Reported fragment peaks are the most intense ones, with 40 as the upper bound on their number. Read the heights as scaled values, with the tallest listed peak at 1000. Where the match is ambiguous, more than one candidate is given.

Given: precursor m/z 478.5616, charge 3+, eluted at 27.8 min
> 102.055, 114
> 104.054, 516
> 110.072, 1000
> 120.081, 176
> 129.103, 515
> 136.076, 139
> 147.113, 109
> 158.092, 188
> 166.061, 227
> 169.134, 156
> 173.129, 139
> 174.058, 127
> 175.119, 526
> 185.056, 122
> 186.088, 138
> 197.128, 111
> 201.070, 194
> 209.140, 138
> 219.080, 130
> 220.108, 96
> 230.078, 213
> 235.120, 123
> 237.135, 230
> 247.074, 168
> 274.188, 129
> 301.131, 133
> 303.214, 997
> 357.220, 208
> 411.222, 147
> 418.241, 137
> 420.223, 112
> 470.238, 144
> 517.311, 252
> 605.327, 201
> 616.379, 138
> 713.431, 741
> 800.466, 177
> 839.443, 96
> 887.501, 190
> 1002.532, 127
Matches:
#1 MDNADSSPVVDKR	secure
Elemental formula: C57H96N18O23S
Mass error: +0.9 ppm
Intensity explained: 55%
Species: Homo sapiens
Neutral mass: 1432.663 Da
Peak assignments:
ion	m/z
M immonium	104.054
y1-NH3	158.092
int PV-CO	169.134
y1	175.119
int NA	186.088
int PV	197.128
a2	219.080
int DN	230.078
b2	247.074
y2	303.214
y6^2	357.220
int PVVD	411.222
y3	418.241
y4	517.311
y5	616.379
y6	713.431
y7	800.466
y8	887.501
y9	1002.532

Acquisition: Species: Homo sapiens. Conditions of this sample: material: colon mucosa biopsy (sigmoid); clinical group: ulcerative colitis (non-inflamed tissue); method: nanoLC C18, Q Exactive Plus, positive DDA, label-free. Fragmentation by HCD.